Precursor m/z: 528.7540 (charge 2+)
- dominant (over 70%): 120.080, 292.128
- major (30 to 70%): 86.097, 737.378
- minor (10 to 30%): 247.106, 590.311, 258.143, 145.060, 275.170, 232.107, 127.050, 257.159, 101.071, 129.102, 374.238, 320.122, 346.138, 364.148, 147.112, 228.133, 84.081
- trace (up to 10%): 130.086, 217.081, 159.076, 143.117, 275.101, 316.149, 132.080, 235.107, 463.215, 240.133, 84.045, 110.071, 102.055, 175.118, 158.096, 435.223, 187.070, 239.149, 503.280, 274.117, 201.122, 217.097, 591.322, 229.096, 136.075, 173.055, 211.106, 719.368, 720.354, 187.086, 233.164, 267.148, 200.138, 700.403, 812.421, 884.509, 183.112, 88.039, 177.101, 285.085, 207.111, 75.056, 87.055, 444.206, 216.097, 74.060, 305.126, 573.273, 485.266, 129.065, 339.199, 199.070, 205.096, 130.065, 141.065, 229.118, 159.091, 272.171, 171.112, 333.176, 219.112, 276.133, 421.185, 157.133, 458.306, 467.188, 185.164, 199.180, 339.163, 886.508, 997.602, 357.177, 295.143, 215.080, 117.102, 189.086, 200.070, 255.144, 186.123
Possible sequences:
- [+57.0215]-DFFSEVQK, 65%
- D[+57.0215]FFSEVQK, 25%
Too few site-determining ions to place the modification firmly.
Protein: Transketolase (PTTT1_LOCUS46362, A0A8J9SVE5)
Organism: Phaeodactylum tricornutum
Peak assignments for the leading candidate: immonium E-H2O (84.05), immonium K-NH3 (84.08), immonium D (88.04), immonium Q (101.07), immonium E (102.06), immonium F (120.08), y1-H2O (129.10), y1-NH3 (130.09), a1 (145.06), y1 (147.11), b1 (173.06), int SE-CO (189.09), int SE-H2O (199.07), int VQ-CO (200.14), int EV-CO (201.12), int FS-CO (207.11), int EV-H2O (211.11), int SE (217.08), int FS-H2O (217.10), int VQ (228.13), int EV (229.12), int FS (235.11), y2-H2O (257.16), y2-NH3 (258.14), int FF-CO (267.15), y2 (275.17), a2 (292.13), int FF (295.14), int SEV (316.15), b2 (320.12), int EVQ-H2O (339.16), int FSE-H2O (346.14), int EVQ (357.18), int FSE (364.15), y3 (374.24), int SEVQ (444.21), int FSEV (463.22), b3 (467.19), y4-H2O (485.27), y4 (503.28), y5 (590.31), y6-H2O (719.37), y6-NH3 (720.35), y6 (737.38)

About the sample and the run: Origin (species): Phaeodactylum tricornutum. Recorded for this sample: material: cells. Digestion enzyme: trypsin. Measurements were performed with Q Exactive Plus as the instrument.